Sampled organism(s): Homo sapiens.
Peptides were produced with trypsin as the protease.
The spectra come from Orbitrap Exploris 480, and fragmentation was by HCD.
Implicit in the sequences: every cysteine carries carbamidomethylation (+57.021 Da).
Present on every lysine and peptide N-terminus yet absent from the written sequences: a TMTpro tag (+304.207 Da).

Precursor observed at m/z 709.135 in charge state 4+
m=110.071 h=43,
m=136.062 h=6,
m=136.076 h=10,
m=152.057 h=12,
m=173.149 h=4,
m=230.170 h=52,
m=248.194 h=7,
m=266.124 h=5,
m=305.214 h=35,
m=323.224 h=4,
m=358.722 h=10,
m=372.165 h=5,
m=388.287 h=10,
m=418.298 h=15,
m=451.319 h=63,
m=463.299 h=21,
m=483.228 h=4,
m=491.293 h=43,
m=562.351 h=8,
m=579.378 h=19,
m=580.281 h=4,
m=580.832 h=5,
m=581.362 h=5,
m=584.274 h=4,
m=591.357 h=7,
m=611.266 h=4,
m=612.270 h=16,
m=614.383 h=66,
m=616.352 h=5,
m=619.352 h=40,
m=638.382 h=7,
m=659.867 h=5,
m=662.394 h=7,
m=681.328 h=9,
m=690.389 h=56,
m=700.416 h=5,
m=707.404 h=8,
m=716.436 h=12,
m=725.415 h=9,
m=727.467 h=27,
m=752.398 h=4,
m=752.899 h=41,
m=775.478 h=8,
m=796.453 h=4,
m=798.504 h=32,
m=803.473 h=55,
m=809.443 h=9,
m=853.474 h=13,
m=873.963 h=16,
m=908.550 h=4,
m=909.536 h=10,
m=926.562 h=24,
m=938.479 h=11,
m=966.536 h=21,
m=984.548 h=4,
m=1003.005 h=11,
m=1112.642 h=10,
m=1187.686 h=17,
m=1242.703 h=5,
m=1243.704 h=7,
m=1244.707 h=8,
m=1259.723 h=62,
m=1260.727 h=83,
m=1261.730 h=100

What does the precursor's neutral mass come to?
2832.511 Da. Working: subtract the proton mass 1.00728 from the m/z, then multiply by 4.

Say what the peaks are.
imm. H (110.071), whole tag (305.214), y3(2+) (358.722), b1 (418.298), y1 (451.319), y2-17 (562.351), y2 (579.378), b8(2+) (580.832), b9(2+) (616.352), b10(2+) (659.867), y3 (716.436), b12(2+) (752.899), b13(2+) (809.443), b14(2+) (873.963), b15(2+) (938.479), b16(2+) (1003.005)

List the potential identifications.
LADRESALASADLEEEIHQK (confidence 99%)

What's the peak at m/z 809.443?
The peak at m/z 809.443 comes from b13(2+), that is, the first 13 residues (LADRESALASADL), charge 2+.

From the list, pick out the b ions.
b1, b8, b9, b10, b12, b13, b14, b15 and b16.